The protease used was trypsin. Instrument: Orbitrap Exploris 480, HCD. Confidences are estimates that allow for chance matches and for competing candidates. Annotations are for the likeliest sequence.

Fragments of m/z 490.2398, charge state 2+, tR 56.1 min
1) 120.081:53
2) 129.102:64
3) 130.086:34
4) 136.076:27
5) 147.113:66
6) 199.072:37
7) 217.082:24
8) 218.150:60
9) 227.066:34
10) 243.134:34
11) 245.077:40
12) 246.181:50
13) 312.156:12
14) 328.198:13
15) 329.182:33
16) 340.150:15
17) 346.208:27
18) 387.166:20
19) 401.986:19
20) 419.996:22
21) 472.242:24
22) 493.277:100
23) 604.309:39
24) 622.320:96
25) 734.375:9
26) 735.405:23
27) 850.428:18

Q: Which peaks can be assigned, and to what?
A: 120.081 -> immonium F | 129.102 -> y(1)-18 | 130.086 -> y(1)-17 | 147.113 -> y(1) | 217.082 -> a(2) | 218.150 -> y(2) | 227.066 -> b(2)-18 | 243.134 -> int LE | 245.077 -> b(2) | 328.198 -> y(3)-18 | 329.182 -> y(3)-17 | 340.150 -> b(3)-18 | 346.208 -> y(3) | 493.277 -> y(4) | 604.309 -> y(5)-18 | 622.320 -> y(5) | 735.405 -> y(6) | 850.428 -> y(7)

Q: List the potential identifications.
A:
#1 EDLEFQAK - high, 99%

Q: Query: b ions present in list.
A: b2.